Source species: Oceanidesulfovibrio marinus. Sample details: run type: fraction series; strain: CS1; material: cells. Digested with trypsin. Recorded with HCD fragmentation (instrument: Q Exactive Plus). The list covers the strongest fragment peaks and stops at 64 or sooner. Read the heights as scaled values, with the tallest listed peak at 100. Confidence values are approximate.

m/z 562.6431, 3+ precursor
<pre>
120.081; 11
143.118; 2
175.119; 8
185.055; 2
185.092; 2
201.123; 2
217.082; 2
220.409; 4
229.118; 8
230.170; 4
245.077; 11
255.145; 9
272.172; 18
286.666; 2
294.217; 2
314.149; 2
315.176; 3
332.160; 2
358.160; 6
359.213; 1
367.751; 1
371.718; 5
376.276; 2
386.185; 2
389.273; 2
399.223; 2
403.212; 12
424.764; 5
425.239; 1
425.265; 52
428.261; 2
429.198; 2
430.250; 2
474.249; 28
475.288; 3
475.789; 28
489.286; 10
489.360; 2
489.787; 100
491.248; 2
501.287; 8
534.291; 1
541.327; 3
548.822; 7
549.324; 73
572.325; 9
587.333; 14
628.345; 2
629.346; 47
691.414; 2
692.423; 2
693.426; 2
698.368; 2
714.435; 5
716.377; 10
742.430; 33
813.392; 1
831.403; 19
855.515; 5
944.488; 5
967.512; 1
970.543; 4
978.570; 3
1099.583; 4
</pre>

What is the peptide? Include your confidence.
[TMT6plex]-EAAAGLLDELAMPR [99%]

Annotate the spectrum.
175.119 (y1) | 229.118 (y4-17(2+)) | 230.170 (cleaved tag) | 255.145 (y2-17) | 272.172 (y2) | 358.160 (int LDE) | 359.213 (b1) | 386.185 (y3-17) | 399.223 (int GLLD) | 403.212 (y3) | 429.198 (int DELA) | 430.250 (b2) | 474.249 (y4) | 501.287 (b3) | 572.325 (b4) | 587.333 (y5) | 629.346 (b5) | 698.368 (y6-18) | 714.435 (a6) | 716.377 (y6) | 742.430 (b6) | 813.392 (y7-18) | 831.403 (y7) | 855.515 (b7) | 944.488 (y8) | 970.543 (b8) | 1099.583 (b9)

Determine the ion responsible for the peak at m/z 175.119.
What appears at m/z 175.119 is y1, namely the last residue (R), charge 1+.

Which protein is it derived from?
DUF814 domain-containing protein (E8L03_06360, A0ABX6ND91), residues 211 to 224.

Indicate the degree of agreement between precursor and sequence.
With a calculated m/z of 562.6413, the error comes to +3.2 ppm.

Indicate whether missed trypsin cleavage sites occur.
Missed sites: 0.